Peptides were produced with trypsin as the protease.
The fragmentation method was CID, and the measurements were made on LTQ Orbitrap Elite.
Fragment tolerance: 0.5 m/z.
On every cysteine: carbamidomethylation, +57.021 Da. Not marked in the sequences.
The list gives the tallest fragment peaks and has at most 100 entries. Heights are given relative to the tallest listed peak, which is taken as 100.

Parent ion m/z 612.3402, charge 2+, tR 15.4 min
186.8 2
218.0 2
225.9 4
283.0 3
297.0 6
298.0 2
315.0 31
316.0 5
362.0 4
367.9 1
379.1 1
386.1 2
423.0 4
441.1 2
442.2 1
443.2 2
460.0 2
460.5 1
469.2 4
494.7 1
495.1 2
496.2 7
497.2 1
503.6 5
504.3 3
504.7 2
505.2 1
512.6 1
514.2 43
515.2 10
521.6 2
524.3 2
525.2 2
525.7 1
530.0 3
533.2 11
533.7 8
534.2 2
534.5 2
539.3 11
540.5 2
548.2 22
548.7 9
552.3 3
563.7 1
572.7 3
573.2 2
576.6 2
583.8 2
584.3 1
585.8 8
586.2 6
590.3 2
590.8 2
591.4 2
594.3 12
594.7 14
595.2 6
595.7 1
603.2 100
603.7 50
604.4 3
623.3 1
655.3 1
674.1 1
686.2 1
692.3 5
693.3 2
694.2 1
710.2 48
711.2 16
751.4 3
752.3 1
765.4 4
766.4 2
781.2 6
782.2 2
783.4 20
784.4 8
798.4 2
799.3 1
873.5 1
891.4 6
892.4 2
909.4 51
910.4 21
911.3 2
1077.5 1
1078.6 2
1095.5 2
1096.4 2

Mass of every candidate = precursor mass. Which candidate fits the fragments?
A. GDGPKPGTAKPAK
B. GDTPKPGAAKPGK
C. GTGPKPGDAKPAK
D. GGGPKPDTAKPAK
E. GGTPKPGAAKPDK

C, peptide GTGPKPGDAKPAK.

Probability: 0.99
Marked peaks:
  603.2 prec-H2O^2
  909.4 b10
  710.2 b8
  514.2 y5
  315.0 y3
  910.4 b10+i
  783.4 y8
  711.2 b8+i
  533.2 y11^2
  539.3 b12^2
  515.2 y5+i
  784.4 y8+i
  297.0 y3-H2O
  781.2 b9
  891.4 b10-H2O
  595.2 b7
  692.3 b8-H2O
  423.0 b5-H2O
  765.4 y8-H2O
  782.2 b9+i
  443.2 y4
  583.8 y12^2
  892.4 b10-H2O+i